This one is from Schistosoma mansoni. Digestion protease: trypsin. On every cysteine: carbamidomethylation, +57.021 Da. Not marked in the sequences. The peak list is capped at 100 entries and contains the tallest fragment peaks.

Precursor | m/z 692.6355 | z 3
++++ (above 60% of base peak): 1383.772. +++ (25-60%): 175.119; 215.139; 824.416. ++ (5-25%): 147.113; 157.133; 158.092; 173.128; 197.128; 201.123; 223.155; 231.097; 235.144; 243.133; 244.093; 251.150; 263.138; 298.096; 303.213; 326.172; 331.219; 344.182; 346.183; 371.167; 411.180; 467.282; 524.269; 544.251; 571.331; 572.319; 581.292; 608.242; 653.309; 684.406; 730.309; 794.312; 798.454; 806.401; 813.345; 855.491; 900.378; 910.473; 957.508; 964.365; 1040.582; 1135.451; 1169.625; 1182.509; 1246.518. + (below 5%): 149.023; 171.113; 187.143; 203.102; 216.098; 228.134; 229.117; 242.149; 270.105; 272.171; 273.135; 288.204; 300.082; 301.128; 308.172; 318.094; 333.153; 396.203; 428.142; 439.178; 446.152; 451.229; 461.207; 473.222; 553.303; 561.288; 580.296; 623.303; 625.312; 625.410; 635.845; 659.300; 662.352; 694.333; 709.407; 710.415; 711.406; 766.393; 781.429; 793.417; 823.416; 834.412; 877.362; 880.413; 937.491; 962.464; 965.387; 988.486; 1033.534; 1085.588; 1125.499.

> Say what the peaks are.
175.12 y(1) +R
346.18 y(3) +GN
461.21 y(4) +D
608.24 y(5) +M(+15.99)
794.31 y(7) +GE
243.13 b(2) +LE
653.31 b(5) +ICH
766.39 b(6) +L
823.42 b(7) +G
158.09 y(1)-NH3
544.25 y(5)-CH4SO
730.31 y(7)-CH4SO
1246.52 y(12)-CH4SO
215.14 a(2)
625.31 a(5)

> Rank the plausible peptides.
LEICHLGPQSM(+15.99)GEM(+15.99)DGNR - almost certain, 99%
Looks chimeric with: GADSDIPFGSTTSK, 2+, precursor 691.82. Ions: y(1) 147.11, b(3) 244.09, b(5) 446.15, y(6) 580.30, y(8) 824.42